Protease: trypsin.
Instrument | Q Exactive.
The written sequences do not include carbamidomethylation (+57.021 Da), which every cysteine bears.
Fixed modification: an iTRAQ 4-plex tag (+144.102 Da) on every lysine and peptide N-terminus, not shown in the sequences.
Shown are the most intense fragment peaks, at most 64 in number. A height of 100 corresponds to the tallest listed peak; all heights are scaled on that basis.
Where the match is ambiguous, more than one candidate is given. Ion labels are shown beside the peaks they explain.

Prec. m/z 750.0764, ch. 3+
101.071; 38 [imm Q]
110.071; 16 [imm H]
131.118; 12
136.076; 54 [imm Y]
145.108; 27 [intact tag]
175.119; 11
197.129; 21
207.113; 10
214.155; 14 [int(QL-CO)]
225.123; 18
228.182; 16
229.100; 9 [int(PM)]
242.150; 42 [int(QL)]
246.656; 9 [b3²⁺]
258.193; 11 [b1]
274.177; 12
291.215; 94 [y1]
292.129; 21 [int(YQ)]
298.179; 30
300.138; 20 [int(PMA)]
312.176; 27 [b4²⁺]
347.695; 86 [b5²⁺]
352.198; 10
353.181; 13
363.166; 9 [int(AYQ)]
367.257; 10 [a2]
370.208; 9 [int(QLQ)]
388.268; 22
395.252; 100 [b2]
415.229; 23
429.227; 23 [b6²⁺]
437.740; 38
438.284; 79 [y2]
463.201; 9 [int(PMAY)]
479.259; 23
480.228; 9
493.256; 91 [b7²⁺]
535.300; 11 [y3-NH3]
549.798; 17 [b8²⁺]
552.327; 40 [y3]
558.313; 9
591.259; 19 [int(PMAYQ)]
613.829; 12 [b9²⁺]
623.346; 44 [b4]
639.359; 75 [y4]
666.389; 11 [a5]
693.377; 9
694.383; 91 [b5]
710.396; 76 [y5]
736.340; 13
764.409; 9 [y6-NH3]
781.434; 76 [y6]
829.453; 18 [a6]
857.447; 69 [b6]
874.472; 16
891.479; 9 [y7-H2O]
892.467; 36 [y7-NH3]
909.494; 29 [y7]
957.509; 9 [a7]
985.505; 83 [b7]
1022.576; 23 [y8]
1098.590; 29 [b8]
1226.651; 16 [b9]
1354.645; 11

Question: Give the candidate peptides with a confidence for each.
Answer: IHPMAYQLQLQAASNFK, probability 99%

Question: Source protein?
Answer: Casein kinase II subunit beta (Csnk2b, P67871), residues 192 to 208.

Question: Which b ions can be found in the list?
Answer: b1, b2, b3, b4, b5, b6, b7, b8 and b9.

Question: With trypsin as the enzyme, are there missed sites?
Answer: No, none.